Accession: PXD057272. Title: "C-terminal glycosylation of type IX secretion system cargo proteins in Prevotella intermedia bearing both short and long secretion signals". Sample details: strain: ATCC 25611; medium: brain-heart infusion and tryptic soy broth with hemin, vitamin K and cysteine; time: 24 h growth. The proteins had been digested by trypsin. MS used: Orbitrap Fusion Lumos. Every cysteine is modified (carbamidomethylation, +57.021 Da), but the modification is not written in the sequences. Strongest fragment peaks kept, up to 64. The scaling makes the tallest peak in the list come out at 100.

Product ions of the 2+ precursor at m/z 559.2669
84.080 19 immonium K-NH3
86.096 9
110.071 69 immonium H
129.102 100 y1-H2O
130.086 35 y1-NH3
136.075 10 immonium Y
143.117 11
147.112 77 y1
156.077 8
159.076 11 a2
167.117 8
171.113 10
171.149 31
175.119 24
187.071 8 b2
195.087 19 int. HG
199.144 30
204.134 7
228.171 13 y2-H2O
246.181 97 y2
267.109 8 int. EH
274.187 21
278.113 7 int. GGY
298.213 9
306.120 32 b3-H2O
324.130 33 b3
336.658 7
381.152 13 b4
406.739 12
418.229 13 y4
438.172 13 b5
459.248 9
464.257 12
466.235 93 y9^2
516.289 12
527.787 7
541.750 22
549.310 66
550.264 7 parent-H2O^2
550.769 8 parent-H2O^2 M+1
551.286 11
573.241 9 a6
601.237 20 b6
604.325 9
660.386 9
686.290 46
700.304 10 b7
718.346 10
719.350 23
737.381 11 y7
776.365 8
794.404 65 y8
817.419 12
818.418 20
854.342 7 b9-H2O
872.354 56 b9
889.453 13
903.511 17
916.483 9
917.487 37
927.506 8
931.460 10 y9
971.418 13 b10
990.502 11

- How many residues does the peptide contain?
  The peptide has 11 residues.

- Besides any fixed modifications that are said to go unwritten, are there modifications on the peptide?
  No, there is none to report.

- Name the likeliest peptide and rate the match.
  GEHGGYVGDVK
Confidence: 0.99
Another precursor seems to contribute: VVVVDENGKR, 2+, precursor 557.81. Ions: y1 175.119, b2 199.144, b3 298.213, y6 718.346, y7 817.419, y8 916.483